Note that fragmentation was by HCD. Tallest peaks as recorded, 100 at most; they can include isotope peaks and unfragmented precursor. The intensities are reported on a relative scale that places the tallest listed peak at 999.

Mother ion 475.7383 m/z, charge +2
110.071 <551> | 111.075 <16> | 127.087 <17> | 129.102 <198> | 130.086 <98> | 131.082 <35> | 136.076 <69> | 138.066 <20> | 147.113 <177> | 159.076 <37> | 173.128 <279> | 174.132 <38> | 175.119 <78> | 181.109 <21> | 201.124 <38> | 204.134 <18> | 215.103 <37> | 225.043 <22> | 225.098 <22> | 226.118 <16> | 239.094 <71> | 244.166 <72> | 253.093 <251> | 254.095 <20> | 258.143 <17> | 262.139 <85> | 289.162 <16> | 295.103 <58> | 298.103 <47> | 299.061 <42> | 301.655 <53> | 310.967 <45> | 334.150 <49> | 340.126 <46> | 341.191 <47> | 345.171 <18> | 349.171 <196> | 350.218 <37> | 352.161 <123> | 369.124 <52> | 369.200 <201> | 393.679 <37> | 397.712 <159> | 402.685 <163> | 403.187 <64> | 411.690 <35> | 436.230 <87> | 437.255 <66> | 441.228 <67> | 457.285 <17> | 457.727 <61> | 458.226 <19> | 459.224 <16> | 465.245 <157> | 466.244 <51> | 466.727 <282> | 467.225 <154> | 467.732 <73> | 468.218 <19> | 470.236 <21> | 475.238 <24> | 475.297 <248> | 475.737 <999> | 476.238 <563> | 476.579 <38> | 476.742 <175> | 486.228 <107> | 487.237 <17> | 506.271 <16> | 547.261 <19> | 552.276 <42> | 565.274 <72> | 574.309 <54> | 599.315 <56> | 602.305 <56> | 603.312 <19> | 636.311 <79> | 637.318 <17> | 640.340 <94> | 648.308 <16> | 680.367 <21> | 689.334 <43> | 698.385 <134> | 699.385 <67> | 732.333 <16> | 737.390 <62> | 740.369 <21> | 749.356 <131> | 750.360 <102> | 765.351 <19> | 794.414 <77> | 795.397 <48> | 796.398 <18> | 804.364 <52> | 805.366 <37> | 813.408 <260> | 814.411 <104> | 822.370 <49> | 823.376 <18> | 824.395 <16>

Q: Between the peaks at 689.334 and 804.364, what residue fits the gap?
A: The residue matching the gap of 115.030 is aspartate (D), residue mass 115.027.

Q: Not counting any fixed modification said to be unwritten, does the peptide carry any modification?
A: The answer is no.

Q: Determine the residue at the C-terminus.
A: Lysine [K].

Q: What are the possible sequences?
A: HDVLHSDK
Reliability: 99%
Other candidates: none in contention

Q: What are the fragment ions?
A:
147.113,y1
262.139,y2
349.171,y3
486.228,y4
599.315,y5
698.385,y6
813.408,y7
253.093,b2
352.161,b3
465.245,b4
602.305,b5
301.655,b5(2+)
689.334,b6
345.171,b6(2+)
804.364,b7
402.685,b7(2+)
129.102,y1-H2O
130.086,y1-NH3
468.218,y4-H2O
680.367,y6-H2O
795.397,y7-H2O
334.150,b3-H2O
393.679,b7-H2O(2+)
225.098,a2
574.309,a5
475.737,prec(2+)
215.103,DV internal
340.126,HSD internal
350.218,VLH internal
110.071,Imm-H
111.075,Imm-H isotope
254.095,b2 isotope
403.187,b7(2+) isotope
466.244,b4 isotope
476.238,prec(2+) isotope
476.742,prec(2+) 2nd isotope
603.312,b5 isotope
699.385,y6 isotope
796.398,y7-H2O isotope
805.366,b7 isotope
814.411,y7 isotope

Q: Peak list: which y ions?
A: y1, y2, y3, y4, y5, y6 and y7.

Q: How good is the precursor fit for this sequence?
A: Referenced to the computed m/z of 475.7381, the error is +0.3 ppm.